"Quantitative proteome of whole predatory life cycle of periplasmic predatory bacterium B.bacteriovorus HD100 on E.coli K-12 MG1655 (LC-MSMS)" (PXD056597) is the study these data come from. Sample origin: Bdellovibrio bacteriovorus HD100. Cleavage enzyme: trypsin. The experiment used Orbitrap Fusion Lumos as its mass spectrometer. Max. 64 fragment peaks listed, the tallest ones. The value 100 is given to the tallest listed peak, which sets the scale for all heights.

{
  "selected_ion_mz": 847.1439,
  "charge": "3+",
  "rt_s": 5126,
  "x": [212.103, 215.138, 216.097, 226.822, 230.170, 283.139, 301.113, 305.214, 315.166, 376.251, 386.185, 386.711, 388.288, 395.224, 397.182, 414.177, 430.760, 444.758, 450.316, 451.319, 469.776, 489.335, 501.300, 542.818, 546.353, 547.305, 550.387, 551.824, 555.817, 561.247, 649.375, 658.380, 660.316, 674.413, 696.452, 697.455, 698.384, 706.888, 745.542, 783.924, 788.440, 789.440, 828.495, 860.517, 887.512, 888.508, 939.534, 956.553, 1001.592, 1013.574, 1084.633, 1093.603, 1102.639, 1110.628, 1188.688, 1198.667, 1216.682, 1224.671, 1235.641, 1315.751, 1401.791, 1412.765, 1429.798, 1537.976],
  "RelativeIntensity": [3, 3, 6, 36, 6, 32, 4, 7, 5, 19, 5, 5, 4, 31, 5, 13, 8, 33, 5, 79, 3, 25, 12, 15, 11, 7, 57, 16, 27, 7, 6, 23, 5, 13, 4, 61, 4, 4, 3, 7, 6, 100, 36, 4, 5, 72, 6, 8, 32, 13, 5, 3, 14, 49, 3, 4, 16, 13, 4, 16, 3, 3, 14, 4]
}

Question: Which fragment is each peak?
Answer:
  212.10 internal-NP
  215.14 internal-LT
  216.10 internal-TN
  283.14 internal-PGQ
  301.11 internal-GQD
  305.21 whole tag
  315.17 internal-TNV
  376.25 b1
  397.18 internal-NPGQ
  414.18 internal-PGQM
  451.32 y1
  489.34 b2
  546.35 b3
  547.31 y7-NH3++
  550.39 y2
  555.82 y7++
  561.25 internal-PGQMF
  660.32 internal-PGQMFV
  674.41 b4
  697.46 y3
  789.44 b5
  828.50 y4
  860.52 a6
  888.51 b6
  939.53 y5-NH3
  956.55 y5
  1001.59 b7
  1013.57 y6
  1084.63 b8-H2O
  1093.60 y7-NH3
  1102.64 b8
  1110.63 y7
  1188.69 a9
  1198.67 b9-H2O
  1216.68 b9
  1224.67 y8
  1315.75 b10
  1401.79 a11
  1412.77 b11-NH3
  1429.80 b11

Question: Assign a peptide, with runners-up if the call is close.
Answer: (tmtpro)-ALGQDVLTNVNPGQMFVK(tmtpro) [near certain, 99%]

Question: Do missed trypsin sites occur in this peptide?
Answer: None present.

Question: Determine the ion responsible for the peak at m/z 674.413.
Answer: It is b4 at m/z 674.413: the first 4 residues (ALGQ), charge 1+.

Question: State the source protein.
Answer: Signal recognition particle protein (srp54, Q6ML93), residues 66 to 83.

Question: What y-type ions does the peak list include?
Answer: y1, y2, y3, y4, y5, y6, y7 and y8.